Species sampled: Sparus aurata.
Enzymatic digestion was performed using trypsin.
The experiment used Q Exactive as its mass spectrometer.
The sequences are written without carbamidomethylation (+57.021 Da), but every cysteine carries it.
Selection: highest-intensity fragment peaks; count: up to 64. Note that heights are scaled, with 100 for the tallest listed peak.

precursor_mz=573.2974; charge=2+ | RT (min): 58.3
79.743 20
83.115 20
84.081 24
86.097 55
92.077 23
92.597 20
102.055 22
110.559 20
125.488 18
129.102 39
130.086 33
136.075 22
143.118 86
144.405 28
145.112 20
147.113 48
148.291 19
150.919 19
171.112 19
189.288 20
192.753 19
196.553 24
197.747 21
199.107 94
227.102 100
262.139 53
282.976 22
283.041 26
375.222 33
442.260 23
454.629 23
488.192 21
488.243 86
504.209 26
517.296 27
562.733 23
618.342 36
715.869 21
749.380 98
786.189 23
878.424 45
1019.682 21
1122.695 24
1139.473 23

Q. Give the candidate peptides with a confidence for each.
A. {"AVPEMTAALDK": "secure, 99%"}

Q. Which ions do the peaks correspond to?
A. 84.081 = immonium K-NH3, 86.097 = immonium L/I, 102.055 = immonium E, 129.102 = y1-H2O, 130.086 = y1-NH3, 143.118 = a2, 147.113 = y1, 171.112 = b2, 199.107 = internal-PE-CO, 227.102 = internal-PE, 262.139 = y2, 375.222 = y3, 488.243 = y9(2+), 517.296 = y5, 618.342 = y6, 749.380 = y7, 878.424 = y8

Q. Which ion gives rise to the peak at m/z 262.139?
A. The ion at m/z 262.139 is y2, corresponding to the last 2 residues (DK), charge 1+.

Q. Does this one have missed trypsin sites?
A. None.